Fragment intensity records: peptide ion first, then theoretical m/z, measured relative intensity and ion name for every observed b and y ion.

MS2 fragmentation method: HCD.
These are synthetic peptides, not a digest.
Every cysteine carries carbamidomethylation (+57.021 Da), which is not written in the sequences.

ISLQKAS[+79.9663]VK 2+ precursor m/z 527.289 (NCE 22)
147.113 20 y1
201.123 36 b2
246.181 32 y2
314.207 5 b3
370.689 4 y6^2+
413.180 17 y3
427.231 82 y7^2+
442.266 16 b4
470.747 100 y8^2+
484.217 15 y4
570.361 9 b5
612.312 32 y5
641.398 10 b6
740.370 22 y6
808.396 6 b7
853.454 43 y7
907.465 7 b8
940.486 23 y8

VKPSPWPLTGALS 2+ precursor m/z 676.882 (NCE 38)
106.050 26 y1
219.134 100 y2
228.171 71 b2
325.223 3 b3
347.193 4 y4
348.197 4 b6^2+
396.724 29 b7^2+
412.255 34 b4
448.240 7 y5
453.266 2 b8^2+
509.308 13 b5
532.300 6 b10^2+
567.819 3 b11^2+
658.377 35 y7
695.388 38 b6
792.440 4 b7
844.456 3 y8
905.524 15 b8
941.509 4 y9
1006.572 7 b9
1063.594 38 b10
1125.594 6 y11
1134.631 55 b11

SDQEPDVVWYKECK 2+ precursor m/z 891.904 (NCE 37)
147.113 16 y1
203.066 74 b2
307.143 81 y2
331.125 78 b3
436.186 49 y3
460.167 29 b4
564.281 100 y4
727.344 87 y5
771.316 8 b7
913.424 88 y6
1012.492 36 y7
1111.560 16 y8
1226.587 11 y9
1323.640 56 y10

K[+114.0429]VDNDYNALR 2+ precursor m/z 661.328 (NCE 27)
175.119 9 y1
288.203 4 y2
342.214 18 b2
359.240 5 y3
457.241 6 b3
473.283 8 y4
636.346 17 y5
686.310 4 b5
751.373 10 y6
849.374 1 b6
865.416 18 y7
963.417 5 b7
980.443 100 y8
1034.454 2 b8
1079.512 20 y9
1147.538 2 b9

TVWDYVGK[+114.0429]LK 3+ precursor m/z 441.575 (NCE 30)
147.113 6 y1
201.123 27 b2
251.671 3 y3^2+
260.197 14 y2
280.182 1 y4^2+
329.716 1 y5^2+
387.203 2 b3
502.230 19 b4
502.335 18 y3
559.356 100 y4
561.801 1 y8^2+
658.425 21 y5
665.293 7 b5
821.488 18 y6
936.515 14 y7

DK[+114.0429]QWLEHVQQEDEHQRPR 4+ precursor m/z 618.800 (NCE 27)
272.172 9 y2
347.199 12 y5^2+
358.172 25 b2
411.720 39 y6^2+
469.234 11 y7^2+
486.231 29 b3
520.254 21 y12^3+
526.251 10 b7^2+
563.268 23 y13^3+
575.786 29 b8^2+
597.784 18 y9^2+
600.963 43 y14^3+
661.813 54 y10^2+
662.989 100 y15^3+
672.310 8 b4
705.675 77 y16^3+
711.348 41 y11^2+
779.877 27 y12^2+
844.398 35 y13^2+
900.940 26 y14^2+